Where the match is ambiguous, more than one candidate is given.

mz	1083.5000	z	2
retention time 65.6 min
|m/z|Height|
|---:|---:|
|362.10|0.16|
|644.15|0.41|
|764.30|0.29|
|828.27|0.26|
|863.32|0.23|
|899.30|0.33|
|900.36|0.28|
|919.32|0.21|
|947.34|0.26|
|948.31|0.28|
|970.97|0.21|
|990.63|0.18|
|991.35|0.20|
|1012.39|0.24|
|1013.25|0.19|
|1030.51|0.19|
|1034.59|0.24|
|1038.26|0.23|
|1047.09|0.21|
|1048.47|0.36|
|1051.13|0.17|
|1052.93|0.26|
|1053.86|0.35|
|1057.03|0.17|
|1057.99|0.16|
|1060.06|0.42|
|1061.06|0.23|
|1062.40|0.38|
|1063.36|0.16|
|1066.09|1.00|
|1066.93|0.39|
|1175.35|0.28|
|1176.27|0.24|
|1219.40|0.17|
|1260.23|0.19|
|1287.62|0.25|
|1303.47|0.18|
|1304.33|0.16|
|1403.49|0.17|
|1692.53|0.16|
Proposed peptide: [Gln->pyro-Glu]-QIHLSSDVQIDSGFSAYC[Carbamidomethyl]R
ID confidence: 90%
Molecular formula: C93H140N26O32S
Mass error: +0.3 ppm
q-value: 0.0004
Neutral mass: 2164.985 Da
Residues whose order the peaks leave open: Q1-H3, L4-D7, S12-R19
Peak assignments: 362.10 -> b(3), 764.30 -> b(7), 863.32 -> b(8), 947.34 -> y(8), 991.35 -> b(9), 1062.40 -> y(9), 1063.36 -> y(9) 13C, 1175.35 -> y(10), 1176.27 -> y(10) 13C, 1219.40 -> b(11), 1303.47 -> y(11), 1304.33 -> y(11) 13C

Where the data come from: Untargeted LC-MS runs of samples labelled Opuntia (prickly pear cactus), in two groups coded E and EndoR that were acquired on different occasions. Digestion protease: trypsin. Fragmentation by CID. Fragments were measured at unit resolution, so match them within 0.5 m/z.